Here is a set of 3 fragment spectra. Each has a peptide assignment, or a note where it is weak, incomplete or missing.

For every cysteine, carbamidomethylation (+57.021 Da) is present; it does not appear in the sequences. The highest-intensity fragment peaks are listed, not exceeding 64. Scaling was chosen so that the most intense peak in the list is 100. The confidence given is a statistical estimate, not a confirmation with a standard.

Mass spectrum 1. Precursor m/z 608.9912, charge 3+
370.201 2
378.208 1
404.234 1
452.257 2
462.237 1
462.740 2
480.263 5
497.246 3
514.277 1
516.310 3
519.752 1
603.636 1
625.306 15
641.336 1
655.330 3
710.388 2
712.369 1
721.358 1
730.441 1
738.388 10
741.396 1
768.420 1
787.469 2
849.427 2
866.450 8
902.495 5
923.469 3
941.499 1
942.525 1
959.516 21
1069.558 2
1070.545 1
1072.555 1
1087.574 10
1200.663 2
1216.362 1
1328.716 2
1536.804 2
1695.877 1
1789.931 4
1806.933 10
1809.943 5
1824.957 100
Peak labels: nothing assigned
Proposed peptide: unidentified

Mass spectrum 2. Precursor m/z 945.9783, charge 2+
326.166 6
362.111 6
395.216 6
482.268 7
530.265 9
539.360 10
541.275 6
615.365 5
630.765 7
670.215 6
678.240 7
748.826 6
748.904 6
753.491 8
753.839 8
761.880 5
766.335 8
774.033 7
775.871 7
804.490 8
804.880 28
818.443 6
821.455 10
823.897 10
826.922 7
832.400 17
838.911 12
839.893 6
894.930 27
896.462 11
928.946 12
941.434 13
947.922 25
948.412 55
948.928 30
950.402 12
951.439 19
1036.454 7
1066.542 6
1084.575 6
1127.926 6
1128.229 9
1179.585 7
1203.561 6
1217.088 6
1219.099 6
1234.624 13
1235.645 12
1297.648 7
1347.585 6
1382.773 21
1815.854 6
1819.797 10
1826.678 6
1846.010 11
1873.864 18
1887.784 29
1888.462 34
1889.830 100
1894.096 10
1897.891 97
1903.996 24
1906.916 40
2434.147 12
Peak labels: nothing assigned
Proposed peptide: none found

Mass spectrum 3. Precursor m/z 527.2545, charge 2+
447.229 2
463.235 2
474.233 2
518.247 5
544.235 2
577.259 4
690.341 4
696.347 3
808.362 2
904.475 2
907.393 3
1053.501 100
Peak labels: nothing assigned
Proposed peptide: unidentified

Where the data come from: Sample from Mus musculus. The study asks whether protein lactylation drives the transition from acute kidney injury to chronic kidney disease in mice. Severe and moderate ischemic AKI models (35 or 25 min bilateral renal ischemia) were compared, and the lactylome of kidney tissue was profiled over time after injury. Digestion: trypsin. The mass spectrometer was timsTOF Pro. These are deconvoluted peaks, so an ion of higher charge, the precursor included, can appear at its 1+ m/z.